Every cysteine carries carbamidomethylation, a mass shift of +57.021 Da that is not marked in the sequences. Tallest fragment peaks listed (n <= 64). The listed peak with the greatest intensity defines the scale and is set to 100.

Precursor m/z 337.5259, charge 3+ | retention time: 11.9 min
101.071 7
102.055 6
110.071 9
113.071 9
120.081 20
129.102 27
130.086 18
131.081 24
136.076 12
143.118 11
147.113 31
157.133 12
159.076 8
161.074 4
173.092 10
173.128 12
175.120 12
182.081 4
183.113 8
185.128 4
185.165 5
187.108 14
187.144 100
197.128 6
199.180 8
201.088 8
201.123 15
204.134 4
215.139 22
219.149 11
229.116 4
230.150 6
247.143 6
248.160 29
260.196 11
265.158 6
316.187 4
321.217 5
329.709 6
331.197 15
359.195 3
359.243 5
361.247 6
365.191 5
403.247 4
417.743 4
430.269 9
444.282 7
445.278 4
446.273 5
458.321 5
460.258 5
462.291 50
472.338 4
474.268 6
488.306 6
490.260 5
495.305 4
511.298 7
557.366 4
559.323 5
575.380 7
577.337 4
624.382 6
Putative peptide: SAEVINHLK [firm]
Calculated monoisotopic mass: 1009.5556 Da
Error: +0.2 ppm
Explained intensity: 22%
Bond coverage: 5 of 8
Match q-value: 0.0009
Residues the ladder does not order: S1-A2, E3-V4, N6-H7
Annotated peaks: 147.113 = y1, 129.102 = y1-H2O, 131.081 = a2, 130.086 = y1-NH3, 260.196 = y2, 110.071 = immonium H, 159.076 = b2, 511.298 = y4, 102.055 = immonium E, 624.382 = y5, 417.743 = y7-H2O^2

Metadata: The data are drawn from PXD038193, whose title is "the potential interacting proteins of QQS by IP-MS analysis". The sample originates from Arabidopsis thaliana. The sample: material: anthers; time: flower stage 12-15; genotype: QQS overexpression (35S:QQS-Flag); extract: anti-FLAG immunoprecipitation. Digestion protease: trypsin. MS2 spectra: HCD, acquired on LTQ.